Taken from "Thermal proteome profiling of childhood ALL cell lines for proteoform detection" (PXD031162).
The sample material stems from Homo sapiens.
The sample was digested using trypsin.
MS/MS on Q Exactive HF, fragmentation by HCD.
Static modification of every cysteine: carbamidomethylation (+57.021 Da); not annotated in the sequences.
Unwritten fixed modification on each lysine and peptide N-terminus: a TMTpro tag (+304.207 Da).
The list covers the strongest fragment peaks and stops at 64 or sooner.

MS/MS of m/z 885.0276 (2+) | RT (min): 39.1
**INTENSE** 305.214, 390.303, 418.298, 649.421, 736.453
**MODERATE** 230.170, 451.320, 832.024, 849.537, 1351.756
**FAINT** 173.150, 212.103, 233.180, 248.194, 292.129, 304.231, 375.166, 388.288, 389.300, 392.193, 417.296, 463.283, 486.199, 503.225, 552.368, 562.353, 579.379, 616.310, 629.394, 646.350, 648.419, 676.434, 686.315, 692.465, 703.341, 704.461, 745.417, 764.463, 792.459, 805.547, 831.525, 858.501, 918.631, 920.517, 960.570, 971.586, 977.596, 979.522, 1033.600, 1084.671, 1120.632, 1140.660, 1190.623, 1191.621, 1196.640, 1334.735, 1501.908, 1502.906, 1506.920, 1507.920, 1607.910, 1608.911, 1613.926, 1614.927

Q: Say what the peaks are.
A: 451.320 (y1) | 552.368 (y2) | 649.421 (y3) | 736.453 (y4) | 849.537 (y5) | 977.596 (y6) | 1140.660 (y7) | 1351.756 (y9) | 418.298 (b1) | 629.394 (b3) | 792.459 (b4) | 920.517 (b5) | 1033.600 (b6) | 1120.632 (b7) | 831.525 (y5-H2O) | 960.570 (y6-NH3) | 1334.735 (y9-NH3) | 390.303 (a1) | 764.463 (a4) | 212.103 (internal PN) | 292.129 (internal YQ) | 375.166 (internal PNY) | 503.225 (internal PNYQ) | 616.310 (internal PNYQL) | 703.341 (internal PNYQLS) | 305.214 (intact tag)

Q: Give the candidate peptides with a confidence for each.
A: IPNYQLSPTK
Confidence: almost certain, 99%

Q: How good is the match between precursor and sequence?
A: Error in ppm: +1.5 (calculated m/z 885.0263).